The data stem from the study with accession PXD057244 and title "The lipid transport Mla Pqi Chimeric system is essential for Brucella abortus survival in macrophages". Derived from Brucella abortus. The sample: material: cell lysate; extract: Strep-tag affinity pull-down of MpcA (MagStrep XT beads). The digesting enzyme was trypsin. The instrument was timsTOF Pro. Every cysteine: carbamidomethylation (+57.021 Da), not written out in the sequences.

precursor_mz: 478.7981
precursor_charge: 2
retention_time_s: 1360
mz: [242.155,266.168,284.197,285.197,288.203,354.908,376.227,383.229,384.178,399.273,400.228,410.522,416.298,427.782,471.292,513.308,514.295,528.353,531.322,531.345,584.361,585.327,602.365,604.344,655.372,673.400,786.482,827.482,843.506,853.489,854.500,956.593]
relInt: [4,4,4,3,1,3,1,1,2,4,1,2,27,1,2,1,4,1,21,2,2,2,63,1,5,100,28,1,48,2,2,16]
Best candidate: LGLAADLKR
Posterior probability: 99%
Alternative assignments: none found
Monoisotopic mass: 955.5815 Da
Precursor error: +0.2 ppm
Matched intensity: 90%
Backbone bonds with an ion: 6 of 8
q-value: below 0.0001
Residues the ladder does not order: L7-R9
Assignments: 266.168 y4 2+, 284.197 b3, 383.229 b8-NH3 2+, 399.273 y3-NH3, 416.298 y3, 513.308 y4-H2O, 514.295 y4-NH3, 531.322 y4, 584.361 y5-H2O, 585.327 y5-NH3, 602.365 y5, 673.400 y6, 786.482 y7, 843.506 y8, 956.593 parent